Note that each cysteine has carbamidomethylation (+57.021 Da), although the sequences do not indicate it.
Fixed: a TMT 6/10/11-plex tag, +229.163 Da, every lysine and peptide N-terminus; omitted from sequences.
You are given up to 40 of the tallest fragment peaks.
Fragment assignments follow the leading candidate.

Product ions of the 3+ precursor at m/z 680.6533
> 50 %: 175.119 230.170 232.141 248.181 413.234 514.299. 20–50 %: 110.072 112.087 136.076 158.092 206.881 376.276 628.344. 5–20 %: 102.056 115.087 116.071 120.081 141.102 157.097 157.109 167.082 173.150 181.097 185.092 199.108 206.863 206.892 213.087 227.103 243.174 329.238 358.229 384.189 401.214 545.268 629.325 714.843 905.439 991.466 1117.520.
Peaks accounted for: {"y1": 175.119, "y3": 401.214, "y4": 514.299, "y5": 629.325, "y7": 905.439, "y9": 1117.520, "b1": 329.238, "b2^2": 243.174, "y1-H2O": 157.109, "y1-NH3": 158.092, "y3-NH3": 384.189, "b3-NH3": 628.344, "b5-H3PO4^2": 413.234, "b10-H3PO4^2": 714.843, "internal PD-CO": 185.092, "internal PE-CO": 199.108, "internal PD": 213.087, "internal PE": 227.103, "Imm-E": 102.056, "Imm-R-NH3": 112.087, "Imm-F": 120.081, "cleaved tag": 230.170}
Putative peptide: VRCPT[+79.9663]PDFEDLPER
Match confidence: near certain
Alternative assignments: none in contention
Monoisotopic mass: 2038.9386 Da | Mass error: -0.3 ppm | Cleavages seen: 8 of 13 | Protein match: Protein FAM161A (FAM161A, Q3B820) | Location: 424-437 | Taxon: Homo sapiens | Observed mass: 2038.938 Da

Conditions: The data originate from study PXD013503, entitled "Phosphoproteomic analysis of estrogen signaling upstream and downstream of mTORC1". The biological material was derived from Homo sapiens. The sample: strain: MCF-7; material: cells; mixed conditions: estrogen; estrogen plus rapamycin. Tandem mass spectra were obtained on Q Exactive.